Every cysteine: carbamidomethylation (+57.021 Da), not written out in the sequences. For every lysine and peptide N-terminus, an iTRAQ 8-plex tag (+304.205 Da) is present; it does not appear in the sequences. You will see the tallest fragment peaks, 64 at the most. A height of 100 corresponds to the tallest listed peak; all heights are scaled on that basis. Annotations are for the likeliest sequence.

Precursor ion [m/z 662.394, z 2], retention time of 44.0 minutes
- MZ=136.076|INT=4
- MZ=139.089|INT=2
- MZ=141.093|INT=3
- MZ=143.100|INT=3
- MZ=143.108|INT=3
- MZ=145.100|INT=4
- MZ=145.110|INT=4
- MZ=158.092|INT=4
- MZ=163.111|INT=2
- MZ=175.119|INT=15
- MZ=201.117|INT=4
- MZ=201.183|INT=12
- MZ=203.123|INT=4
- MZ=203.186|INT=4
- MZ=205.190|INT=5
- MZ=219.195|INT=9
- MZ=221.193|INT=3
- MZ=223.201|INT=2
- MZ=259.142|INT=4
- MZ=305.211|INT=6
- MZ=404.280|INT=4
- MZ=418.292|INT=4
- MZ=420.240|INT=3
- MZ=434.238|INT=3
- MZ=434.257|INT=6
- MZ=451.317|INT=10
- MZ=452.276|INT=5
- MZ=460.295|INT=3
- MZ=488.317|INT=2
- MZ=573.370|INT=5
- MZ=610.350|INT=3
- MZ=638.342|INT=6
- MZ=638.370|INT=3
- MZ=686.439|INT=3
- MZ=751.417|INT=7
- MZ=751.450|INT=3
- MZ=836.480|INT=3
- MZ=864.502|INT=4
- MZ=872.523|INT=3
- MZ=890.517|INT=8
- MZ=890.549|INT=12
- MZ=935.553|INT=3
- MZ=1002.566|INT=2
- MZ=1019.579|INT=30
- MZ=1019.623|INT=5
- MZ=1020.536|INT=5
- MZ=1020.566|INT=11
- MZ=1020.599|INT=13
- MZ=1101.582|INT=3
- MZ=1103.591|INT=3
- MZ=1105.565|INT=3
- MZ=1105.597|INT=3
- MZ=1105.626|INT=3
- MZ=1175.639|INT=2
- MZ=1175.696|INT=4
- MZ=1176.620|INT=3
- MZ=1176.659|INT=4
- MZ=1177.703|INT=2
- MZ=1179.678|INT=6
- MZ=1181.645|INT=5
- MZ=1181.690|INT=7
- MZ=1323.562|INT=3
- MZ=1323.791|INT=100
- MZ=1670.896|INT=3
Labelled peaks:
- y(1) +R, 175.119
- y(4) +ALT, 460.295
- y(5) +L, 573.370
- y(8) +GFI, 890.549
- b(1) +E, 434.257
- b(3) +GF, 638.342
- b(4) +I, 751.417
- b(5) +L, 864.502
- b(6) +A, 935.553
- y(1)-NH3, 158.092
- y(2)-NH3, 259.142
- y(8)-H2O, 872.523
- a(3), 610.350
- precursor, 1323.791
- cleaved tag, 305.211
Sequence: EGFILALTR, 99%
Monoisotopic mass: 1322.7865 Da; Share of listed intensity explained: 43%; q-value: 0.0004; Protein match: N-acetyl-D-glucosamine kinase (NAGK, A0ABI7XNZ7); Position in protein: 304-312; Precursor neutral mass: 1322.773 Da

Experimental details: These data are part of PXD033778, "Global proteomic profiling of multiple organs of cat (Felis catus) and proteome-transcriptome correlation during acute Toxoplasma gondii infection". Sample: Felis catus. Sample details: time: 7 days post-infection. Peptides were produced with trypsin as the protease. Note that the instrument was TripleTOF 5600.